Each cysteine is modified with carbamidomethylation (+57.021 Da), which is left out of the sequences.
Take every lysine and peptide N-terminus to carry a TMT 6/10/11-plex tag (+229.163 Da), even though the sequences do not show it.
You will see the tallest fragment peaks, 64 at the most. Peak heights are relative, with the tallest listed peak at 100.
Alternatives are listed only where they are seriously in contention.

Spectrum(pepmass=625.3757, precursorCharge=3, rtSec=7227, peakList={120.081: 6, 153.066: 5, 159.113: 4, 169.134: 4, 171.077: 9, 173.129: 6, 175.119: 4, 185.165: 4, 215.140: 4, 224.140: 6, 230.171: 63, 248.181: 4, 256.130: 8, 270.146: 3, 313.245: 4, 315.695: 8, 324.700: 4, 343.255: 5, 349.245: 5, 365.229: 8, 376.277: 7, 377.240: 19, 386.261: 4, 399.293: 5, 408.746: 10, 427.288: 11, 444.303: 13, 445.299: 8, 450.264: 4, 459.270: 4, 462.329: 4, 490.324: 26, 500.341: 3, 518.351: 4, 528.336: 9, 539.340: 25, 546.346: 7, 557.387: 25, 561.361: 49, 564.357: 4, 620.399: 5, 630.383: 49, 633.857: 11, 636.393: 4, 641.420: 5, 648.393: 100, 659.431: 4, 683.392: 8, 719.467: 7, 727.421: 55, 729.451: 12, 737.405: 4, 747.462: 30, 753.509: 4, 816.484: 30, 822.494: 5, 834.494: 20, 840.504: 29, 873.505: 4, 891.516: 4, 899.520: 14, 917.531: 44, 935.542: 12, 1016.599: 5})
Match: FLASVSTVLTSKY 50%; alternatively FIASVSTVLTSKY 50%
Peak labels (first sequence):
| m/z | ion |
|---|---|
| 648.393 | b4 |
| 230.171 | intact tag |
| 727.421 | y4 |
| 561.361 | b3 |
| 630.383 | b4-H2O |
| 917.531 | b7-H2O |
| 747.462 | b5 |
| 816.484 | b6-H2O |
| 840.504 | y5 |
| 490.324 | b2 |
| 539.340 | y2 |
| 834.494 | b6 |
| 377.240 | b1 |
| 729.451 | b5-H2O |
| 935.542 | b7 |
| 427.288 | int(SK-H2O) |
| 528.336 | int(TSK-H2O) |
| 445.299 | int(SK) |
| 546.346 | int(TSK) |
| 719.467 | a5 |
| 120.081 | Imm-F |
| 620.399 | a4 |
| 1016.599 | b8-H2O |
| 822.494 | y5-H2O |
| 349.245 | a1 |
| 215.140 | int(LT) |
| 659.431 | int(LTSK) |
| 462.329 | a2 |

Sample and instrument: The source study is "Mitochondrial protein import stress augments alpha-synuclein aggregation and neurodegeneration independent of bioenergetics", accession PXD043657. This one is from Mus musculus. Recorded for this sample: material: spinal cord, Triton X-100 insoluble fraction; extract: 0.5% Triton X-100 insoluble fraction. Digestion: trypsin. Acquisition instrument: Orbitrap Fusion Lumos.